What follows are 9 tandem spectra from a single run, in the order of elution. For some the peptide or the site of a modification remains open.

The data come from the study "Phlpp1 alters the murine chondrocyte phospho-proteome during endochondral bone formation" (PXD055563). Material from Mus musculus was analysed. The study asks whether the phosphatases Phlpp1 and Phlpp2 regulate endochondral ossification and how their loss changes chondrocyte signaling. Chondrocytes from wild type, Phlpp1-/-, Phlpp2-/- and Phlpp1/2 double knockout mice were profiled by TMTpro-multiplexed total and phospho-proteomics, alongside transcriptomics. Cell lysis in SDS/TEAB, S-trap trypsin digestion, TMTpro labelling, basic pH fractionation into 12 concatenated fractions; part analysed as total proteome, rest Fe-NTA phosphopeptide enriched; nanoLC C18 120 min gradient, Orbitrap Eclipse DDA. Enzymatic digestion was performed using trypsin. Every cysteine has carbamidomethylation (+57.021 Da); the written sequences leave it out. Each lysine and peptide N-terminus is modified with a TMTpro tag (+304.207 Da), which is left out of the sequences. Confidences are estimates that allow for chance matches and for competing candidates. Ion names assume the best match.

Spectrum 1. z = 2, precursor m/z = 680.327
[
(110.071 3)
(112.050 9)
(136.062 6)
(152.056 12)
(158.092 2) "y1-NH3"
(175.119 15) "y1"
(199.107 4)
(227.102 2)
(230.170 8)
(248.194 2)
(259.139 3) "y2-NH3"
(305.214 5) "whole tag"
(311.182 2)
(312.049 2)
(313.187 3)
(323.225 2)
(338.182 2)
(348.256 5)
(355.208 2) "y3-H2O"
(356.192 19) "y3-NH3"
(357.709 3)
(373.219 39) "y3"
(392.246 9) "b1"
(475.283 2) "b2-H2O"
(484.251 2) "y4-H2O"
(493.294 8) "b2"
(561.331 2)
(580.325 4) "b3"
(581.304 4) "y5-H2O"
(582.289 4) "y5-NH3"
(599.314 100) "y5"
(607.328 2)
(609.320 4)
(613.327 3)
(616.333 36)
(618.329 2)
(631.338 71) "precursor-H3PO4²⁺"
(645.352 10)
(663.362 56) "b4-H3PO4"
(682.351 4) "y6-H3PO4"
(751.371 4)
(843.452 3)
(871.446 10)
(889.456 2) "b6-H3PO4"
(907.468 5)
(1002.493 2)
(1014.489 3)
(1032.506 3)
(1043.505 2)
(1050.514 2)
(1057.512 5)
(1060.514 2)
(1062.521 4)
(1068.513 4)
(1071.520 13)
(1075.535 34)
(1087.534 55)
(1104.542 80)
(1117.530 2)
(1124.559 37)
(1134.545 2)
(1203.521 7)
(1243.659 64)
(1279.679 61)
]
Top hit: STST(ph)PEPTR
Certainty: confident
Chemical formula: C47[13C]7H92N13[15N]2O23P
Share of listed intensity explained: 40%
Source protein: Protein enabled homolog (Enah, Q03173)

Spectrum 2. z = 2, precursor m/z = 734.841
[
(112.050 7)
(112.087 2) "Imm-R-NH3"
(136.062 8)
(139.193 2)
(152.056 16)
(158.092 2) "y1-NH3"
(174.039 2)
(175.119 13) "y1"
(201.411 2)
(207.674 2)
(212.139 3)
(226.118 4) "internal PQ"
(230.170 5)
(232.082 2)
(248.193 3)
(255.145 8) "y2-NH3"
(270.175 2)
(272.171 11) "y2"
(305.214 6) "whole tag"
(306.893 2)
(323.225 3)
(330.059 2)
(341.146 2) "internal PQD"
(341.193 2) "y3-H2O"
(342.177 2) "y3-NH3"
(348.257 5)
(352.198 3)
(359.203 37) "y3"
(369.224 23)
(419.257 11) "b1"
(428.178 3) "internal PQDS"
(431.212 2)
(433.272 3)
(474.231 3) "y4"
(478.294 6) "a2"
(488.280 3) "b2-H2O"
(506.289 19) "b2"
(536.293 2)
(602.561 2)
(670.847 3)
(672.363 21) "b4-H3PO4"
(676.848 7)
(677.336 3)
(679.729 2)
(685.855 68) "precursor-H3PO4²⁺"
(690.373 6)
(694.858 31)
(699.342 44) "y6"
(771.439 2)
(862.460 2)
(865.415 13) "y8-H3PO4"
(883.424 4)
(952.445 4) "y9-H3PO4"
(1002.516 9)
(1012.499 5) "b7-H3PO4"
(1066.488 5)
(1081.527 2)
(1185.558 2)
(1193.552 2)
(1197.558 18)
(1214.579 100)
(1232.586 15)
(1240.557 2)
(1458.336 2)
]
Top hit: NSPS(ph)PQDSPR
Certainty: fairly confident
Chemical formula: C51[13C]7H95N16[15N]2O24P
Share of listed intensity explained: 48%
Source protein: Nuclear factor 1 C-type (Nfic, P70255)

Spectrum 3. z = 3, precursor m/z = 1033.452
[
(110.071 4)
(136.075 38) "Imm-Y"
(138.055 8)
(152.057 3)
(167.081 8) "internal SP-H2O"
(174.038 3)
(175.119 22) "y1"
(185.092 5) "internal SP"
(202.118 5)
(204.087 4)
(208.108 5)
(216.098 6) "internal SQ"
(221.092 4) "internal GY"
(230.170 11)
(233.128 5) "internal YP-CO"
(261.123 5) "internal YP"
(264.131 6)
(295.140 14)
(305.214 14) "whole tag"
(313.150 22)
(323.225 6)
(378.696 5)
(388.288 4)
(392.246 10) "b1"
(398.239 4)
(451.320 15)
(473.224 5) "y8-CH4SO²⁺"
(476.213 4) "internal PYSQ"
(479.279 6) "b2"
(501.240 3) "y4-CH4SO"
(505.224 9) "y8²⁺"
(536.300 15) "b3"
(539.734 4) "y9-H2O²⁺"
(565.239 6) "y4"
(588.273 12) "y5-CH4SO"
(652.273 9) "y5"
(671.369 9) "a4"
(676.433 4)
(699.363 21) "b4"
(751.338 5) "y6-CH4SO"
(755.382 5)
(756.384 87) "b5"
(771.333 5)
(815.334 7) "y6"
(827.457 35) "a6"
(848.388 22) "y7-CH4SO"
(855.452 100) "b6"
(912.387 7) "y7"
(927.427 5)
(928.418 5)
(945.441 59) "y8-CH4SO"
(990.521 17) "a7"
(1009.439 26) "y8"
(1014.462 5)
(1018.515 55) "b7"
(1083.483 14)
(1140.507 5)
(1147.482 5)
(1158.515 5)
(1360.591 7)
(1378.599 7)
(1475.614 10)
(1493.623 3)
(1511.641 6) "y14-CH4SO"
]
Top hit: SSGYGVYPS(ph)QLN(deam)GYGSSPPYSQM(ox)DR
Certainty: leaning
Alternatives: SSGYGVYPSQLNGYGSS(ph)PPYSQM(ox)DR as its M+1 isotope [doubtful]; SSGYGVYPS(ph)Q(deam)LNGYGSSPPYSQM(ox)DR [doubtful]
Source protein: Epidermal growth factor receptor kinase substrate 8 (Eps8, Q08509)

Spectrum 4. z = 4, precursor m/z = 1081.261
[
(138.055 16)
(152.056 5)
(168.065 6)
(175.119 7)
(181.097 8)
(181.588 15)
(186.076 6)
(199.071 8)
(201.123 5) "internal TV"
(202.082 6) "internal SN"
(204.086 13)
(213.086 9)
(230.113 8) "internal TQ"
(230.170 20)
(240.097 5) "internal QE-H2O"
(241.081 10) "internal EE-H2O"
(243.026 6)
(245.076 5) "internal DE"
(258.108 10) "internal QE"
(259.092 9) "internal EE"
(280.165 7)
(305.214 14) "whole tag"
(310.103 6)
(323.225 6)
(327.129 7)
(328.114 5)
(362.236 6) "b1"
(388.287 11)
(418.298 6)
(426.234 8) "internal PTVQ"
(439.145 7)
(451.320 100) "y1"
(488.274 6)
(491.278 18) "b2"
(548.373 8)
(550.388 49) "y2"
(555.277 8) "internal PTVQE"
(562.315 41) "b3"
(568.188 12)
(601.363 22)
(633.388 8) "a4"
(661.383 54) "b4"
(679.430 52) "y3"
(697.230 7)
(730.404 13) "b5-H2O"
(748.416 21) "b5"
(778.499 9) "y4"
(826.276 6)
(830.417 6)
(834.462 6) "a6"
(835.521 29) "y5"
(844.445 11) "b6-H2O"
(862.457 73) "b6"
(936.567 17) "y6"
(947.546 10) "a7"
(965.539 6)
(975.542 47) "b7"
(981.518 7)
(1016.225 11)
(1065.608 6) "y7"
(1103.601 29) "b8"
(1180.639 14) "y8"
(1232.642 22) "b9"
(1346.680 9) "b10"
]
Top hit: GEAVSNIQENTQT(ph)PTVQEESEEEEVDETGVEVK
Certainty: tentative
Alternatives: GEAVSNIQENTQTPTVQEES(ph)EEEEVDETGVEVK [doubtful]; GEAVSNIQENT(ph)QTPTVQEESEEEEVDETGVEVK [doubtful]; GEAVSNIQENTQTPT(ph)VQEESEEEEVDETGVEVK [doubtful]
The site of the modification is ambiguous.
Source protein: Nascent polypeptide-associated complex subunit alpha (Naca, Q60817)

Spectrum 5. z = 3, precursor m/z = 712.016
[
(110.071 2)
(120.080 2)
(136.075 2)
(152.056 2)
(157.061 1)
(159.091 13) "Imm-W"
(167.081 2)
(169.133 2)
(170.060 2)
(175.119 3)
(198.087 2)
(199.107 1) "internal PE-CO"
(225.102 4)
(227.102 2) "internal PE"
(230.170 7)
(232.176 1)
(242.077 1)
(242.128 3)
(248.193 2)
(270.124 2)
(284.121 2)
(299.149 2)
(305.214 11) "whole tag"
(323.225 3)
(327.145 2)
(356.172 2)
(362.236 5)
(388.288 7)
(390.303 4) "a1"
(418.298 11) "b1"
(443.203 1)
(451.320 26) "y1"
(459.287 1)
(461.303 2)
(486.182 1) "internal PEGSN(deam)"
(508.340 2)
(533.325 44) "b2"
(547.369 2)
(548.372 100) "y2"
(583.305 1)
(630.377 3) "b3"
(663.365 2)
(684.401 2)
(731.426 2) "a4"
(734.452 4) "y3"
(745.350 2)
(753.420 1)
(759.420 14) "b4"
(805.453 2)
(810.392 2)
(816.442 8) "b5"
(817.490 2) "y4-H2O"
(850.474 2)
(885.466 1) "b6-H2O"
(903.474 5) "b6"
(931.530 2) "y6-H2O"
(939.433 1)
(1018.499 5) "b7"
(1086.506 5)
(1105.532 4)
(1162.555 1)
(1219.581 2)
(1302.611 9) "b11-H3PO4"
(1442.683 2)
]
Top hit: IDPEGSN(deam)S(ph)GGTWPK
Certainty: fairly confident
Chemical formula: C78[13C]14H143N18[15N]4O33P
Share of listed intensity explained: 73%
Source protein: Disks large homolog 5 (Dlg5, E9Q9R9)

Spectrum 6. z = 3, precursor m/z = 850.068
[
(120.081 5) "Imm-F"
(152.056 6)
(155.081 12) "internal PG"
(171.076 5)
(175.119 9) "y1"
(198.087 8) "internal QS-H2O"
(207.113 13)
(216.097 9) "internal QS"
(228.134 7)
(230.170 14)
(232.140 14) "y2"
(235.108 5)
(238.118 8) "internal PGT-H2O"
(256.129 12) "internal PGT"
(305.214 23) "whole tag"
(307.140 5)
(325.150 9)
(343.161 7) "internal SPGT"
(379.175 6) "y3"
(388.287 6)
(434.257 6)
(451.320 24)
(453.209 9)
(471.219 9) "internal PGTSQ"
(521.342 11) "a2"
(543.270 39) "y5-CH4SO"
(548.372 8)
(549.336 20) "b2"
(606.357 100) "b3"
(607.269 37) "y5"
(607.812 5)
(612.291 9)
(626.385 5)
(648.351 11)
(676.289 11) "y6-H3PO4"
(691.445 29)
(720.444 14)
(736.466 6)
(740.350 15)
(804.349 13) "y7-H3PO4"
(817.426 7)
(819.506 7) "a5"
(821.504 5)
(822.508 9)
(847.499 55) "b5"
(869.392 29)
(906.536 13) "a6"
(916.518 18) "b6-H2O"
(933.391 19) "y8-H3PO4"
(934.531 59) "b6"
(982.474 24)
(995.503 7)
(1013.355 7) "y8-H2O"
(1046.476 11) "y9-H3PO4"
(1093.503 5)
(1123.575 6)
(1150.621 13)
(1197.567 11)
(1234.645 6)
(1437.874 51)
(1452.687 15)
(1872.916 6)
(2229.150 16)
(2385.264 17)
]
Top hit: PFGIQSPGTSQIEQS(ph)PMM(ox)GR
Certainty: fairly confident
Alternatives: PFGIQSPGTSQIEQS(ph)PM(ox)MGR [doubtful]
The site of the modification is ambiguous.
Chemical formula: C99[13C]7H172N27[15N]2O37PS2
Share of listed intensity explained: 55%
Source protein: Synaptopodin (Synpo, Q8CC35)

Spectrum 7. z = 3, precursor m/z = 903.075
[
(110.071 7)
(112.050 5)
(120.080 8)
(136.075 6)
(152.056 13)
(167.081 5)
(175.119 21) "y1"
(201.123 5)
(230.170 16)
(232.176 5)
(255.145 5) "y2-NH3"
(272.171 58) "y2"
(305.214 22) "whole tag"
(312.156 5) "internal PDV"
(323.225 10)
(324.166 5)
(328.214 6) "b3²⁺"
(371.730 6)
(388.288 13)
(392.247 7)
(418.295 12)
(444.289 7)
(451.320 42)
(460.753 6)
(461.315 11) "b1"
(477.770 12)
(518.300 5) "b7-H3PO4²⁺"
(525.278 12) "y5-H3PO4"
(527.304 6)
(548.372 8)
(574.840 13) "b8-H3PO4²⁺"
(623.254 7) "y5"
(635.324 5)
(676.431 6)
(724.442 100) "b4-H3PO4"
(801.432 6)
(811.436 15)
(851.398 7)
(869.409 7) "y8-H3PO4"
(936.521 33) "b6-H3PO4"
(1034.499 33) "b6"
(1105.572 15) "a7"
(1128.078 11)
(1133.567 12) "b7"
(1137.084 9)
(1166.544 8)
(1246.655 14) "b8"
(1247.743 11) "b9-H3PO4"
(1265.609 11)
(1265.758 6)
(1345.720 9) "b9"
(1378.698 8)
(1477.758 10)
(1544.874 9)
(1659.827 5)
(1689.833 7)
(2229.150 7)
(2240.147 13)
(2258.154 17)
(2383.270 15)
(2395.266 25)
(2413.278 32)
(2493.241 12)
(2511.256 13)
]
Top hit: RPPS(ph)PDVIVLS(ph)DSEQPSS(ph)PR
Certainty: fairly confident
Chemical formula: C100[13C]7H179N28[15N]2O45P3
Share of listed intensity explained: 46%
Source protein: Transcriptional repressor p66 alpha (Gatad2a, Q8CHY6)

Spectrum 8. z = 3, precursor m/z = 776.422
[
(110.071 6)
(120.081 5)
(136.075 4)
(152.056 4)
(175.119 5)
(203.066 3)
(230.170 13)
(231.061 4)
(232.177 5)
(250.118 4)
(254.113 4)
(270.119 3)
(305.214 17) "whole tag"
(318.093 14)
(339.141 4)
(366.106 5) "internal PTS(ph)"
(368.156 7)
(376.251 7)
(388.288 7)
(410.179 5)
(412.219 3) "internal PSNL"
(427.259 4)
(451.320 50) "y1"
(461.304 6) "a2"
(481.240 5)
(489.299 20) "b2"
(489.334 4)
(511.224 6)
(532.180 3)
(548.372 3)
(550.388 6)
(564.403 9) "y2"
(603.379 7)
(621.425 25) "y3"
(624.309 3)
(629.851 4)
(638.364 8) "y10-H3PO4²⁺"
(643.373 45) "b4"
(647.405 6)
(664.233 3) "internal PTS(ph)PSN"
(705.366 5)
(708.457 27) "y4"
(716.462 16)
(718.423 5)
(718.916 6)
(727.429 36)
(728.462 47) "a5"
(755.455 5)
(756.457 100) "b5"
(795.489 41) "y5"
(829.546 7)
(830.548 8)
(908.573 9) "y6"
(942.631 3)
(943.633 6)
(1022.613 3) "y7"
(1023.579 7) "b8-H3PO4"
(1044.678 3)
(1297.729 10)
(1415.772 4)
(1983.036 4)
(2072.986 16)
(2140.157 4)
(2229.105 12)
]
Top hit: PSPGIPTS(ph)PSNLSSGLK
Certainty: fairly confident
Alternatives: PSPGIPTSPS(ph)NLSSGLK [doubtful]
The site of the modification is ambiguous.
Chemical formula: C87[13C]14H170N21[15N]4O34P
Share of listed intensity explained: 58%
Source protein: Regulation of nuclear pre-mRNA domain-containing protein 2 (Rprd2, Q6NXI6)

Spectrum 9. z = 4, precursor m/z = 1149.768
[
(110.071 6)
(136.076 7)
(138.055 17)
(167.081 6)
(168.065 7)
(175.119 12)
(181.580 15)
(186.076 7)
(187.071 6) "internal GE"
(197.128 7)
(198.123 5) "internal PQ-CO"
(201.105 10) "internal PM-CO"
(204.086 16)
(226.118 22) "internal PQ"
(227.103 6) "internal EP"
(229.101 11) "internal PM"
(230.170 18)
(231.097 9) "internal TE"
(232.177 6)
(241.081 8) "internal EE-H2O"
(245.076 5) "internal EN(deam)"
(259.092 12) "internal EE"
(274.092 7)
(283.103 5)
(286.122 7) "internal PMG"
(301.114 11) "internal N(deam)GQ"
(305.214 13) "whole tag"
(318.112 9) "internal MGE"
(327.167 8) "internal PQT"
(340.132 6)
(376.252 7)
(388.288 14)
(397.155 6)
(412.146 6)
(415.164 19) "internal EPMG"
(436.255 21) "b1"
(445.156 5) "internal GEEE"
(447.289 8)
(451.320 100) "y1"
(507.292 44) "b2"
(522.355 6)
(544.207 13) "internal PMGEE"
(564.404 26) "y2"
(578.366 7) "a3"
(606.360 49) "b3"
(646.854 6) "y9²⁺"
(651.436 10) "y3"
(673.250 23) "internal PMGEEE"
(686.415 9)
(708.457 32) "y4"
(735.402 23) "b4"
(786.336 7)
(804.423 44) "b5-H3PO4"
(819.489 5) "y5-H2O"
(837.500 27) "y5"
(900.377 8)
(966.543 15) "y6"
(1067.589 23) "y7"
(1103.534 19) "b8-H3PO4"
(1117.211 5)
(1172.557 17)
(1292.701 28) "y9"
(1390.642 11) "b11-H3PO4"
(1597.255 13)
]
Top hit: MAVES(ph)PSDSAEN(deam)GQQIMDEPMGEEEINPQTEEGSIK
Certainty: leaning
Alternatives: MAVES(ph)PSDSAENGQQIMDEPMGEEEIN(deam)PQTEEGSIK [doubtful]